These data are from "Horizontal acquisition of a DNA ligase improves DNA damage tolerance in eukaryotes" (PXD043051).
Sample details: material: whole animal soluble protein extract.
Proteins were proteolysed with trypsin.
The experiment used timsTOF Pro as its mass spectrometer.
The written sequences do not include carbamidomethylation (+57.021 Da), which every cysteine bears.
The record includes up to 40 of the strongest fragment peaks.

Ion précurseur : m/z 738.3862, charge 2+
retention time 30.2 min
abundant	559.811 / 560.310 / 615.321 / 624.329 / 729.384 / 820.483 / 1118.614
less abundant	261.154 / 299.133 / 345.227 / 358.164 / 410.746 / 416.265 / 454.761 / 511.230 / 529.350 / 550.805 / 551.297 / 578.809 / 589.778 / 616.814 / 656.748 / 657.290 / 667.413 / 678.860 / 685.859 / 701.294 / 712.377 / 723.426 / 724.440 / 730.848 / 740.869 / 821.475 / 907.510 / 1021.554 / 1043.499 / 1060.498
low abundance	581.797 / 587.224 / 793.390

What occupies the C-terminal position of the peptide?
It is arginine (R).

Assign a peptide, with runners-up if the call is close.
EVEPNSPGHLAGLR
Conf.: very high

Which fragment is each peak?
- 345.227: y3+
- 358.164: b3+
- 410.746: y8++
- 416.265: y4+
- 529.350: y5+
- 550.805: y11-H2O++
- 551.297: y11-NH3++
- 559.811: y11++
- 560.310: y11++ 13C
- 615.321: y12-H2O++
- 624.329: y12++
- 723.426: y7+
- 729.384: precursor-H2O++
- 820.483: y8+
- 907.510: y9+
- 1021.554: y10+
- 1118.614: y11+

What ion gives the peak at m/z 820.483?
That peak, m/z 820.483, is y8+: the last 8 residues (PGHLAGLR), charge 1+.

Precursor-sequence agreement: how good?
The m/z should be 738.3837 in theory, so the error is +3.4 ppm.